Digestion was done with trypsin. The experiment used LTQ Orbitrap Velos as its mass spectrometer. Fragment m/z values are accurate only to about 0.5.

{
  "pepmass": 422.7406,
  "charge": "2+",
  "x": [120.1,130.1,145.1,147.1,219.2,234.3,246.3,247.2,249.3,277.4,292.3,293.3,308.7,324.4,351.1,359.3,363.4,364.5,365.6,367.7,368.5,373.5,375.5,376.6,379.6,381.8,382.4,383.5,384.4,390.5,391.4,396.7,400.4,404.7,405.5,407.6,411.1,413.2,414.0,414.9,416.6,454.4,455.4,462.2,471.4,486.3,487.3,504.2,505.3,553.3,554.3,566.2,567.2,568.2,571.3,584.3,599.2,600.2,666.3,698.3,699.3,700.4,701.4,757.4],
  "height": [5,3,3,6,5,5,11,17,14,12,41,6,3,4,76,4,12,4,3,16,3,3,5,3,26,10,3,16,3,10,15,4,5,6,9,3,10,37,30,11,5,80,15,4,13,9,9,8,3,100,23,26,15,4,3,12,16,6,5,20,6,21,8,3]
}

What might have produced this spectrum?
SGFVAHVK - 0.90

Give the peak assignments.
mz,ion
120.1,Imm-F
130.1,y1-NH3
145.1,b2
147.1,y1
246.3,y2
277.4,y5(2+)
292.3,b3
351.1,y6(2+)
379.6,y7(2+)
383.5,y3
384.4,y3 isotope
391.4,b4
454.4,y4
455.4,y4 isotope
462.2,b5
553.3,y5
554.3,y5 isotope
599.2,b6
600.2,b6 isotope
698.3,b7
699.3,b7 isotope
700.4,y6
701.4,y6 isotope
757.4,y7